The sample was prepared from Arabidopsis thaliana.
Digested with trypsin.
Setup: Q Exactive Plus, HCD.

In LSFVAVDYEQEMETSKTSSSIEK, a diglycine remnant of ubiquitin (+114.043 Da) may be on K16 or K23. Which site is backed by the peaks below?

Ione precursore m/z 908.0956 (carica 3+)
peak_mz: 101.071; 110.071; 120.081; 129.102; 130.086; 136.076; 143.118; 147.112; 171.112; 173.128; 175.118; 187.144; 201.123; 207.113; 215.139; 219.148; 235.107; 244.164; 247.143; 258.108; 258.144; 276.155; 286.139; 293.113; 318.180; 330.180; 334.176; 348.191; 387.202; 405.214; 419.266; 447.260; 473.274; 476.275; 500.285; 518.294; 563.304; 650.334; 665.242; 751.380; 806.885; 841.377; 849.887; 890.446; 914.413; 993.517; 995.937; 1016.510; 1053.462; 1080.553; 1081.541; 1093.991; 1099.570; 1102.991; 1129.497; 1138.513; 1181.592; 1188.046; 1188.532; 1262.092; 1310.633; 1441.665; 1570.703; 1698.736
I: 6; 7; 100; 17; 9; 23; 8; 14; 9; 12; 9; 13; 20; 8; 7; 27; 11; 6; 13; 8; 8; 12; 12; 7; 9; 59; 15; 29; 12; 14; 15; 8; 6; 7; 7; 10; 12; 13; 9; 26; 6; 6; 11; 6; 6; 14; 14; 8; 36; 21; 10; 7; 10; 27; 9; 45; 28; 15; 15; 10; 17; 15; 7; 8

y1 at 147.112, y6 at 650.334 and y7 at 751.380 can be explained by K16 but not by K23. The peptide is LSFVAVDYEQEMETSK[GG]TSSSIEK; the site is K16.

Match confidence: 99%
Fragment annotation: imm. F (120.081), b3-H2O (330.180), y19^2 (1138.513), y17^2 (1053.462), b3 (348.191), y10 (1181.592), y18^2 (1102.991), internal FV-CO (219.148), y7 (751.380), imm. Y (136.076), y9 (1080.553), b2 (201.123), y11 (1310.633), y1-H2O (129.102), a4 (419.266), y20^2 (1188.046), internal SFV (334.176), y12 (1441.665), y16^2 (995.937), internal SFVA (405.214), y8 (993.517), y1 (147.112), internal FV (247.143), y6 (650.334), a2 (173.128), y2 (276.155), internal AVD (286.139), y5 (563.304), internal SF (235.107), y14^2 (849.887), b5 (518.294), internal VA (171.112), y1-NH3 (130.086), internal FVA (318.180), y19-H2O^2 (1129.497), internal EQ (258.108), internal SF-CO (207.113), y2-H2O (258.144), internal VA-CO (143.118), b4 (447.260), y13 (1570.703), y4 (476.275), b5-H2O (500.285), internal YE (293.113), y18-H2O^2 (1093.991), y15^2 (914.413), y14-NH3^2 (841.377), imm. Q (101.071)